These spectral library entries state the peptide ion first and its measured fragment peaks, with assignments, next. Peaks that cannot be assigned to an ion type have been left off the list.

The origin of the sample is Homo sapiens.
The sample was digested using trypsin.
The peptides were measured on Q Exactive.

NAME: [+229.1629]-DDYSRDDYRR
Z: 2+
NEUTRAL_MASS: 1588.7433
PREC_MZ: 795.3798
| m/z (Th) | intensity | Annotation |
| --- | --- | --- |
| 786.374 | 999 | parent-H2O++ |
| 175.120 | 980 | y1 |
| 708.323 | 355 | b9++ |
| 1096.479 | 303 | b7 |
| 460.226 | 208 | b2 |
| 981.450 | 202 | b6 |
| 614.279 | 200 | y9-H2O++ |
| 494.285 | 181 | y3 |
| 699.316 | 165 | b9-H2O++ |
| 623.288 | 156 | b3 |
| 609.314 | 142 | y4 |
| 345.199 | 120 | b1 |
| 556.764 | 111 | y8-H2O++ |
| 1415.633 | 107 | b9 |
| 230.171 | 96 | cleaved tag |
| 565.773 | 76 | y8++ |
| 477.258 | 49 | y3-NH3 |
//
How sure: firm

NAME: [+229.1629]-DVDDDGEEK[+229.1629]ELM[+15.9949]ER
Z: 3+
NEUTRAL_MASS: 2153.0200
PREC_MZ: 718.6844
| m/z (Th) | intensity | Annotation |
| --- | --- | --- |
| 697.351 | 999 | parent-CH4SO+++ |
| 230.171 | 281 | cleaved tag |
| 651.350 | 214 | y9-CH4SO++ |
| 789.347 | 185 | b5 |
| 683.348 | 154 | y9++ |
| 674.324 | 132 | b4 |
| 795.883 | 120 | b10++ |
| 175.121 | 116 | y1 |
| 559.294 | 87 | b3 |
| 712.675 | 62 | parent-H2O+++ |
| 345.199 | 59 | b1 |
| 731.360 | 53 | b9++ |
| 102.056 | 30 | imm E |
| 304.163 | 26 | y2 |
//
How sure: firm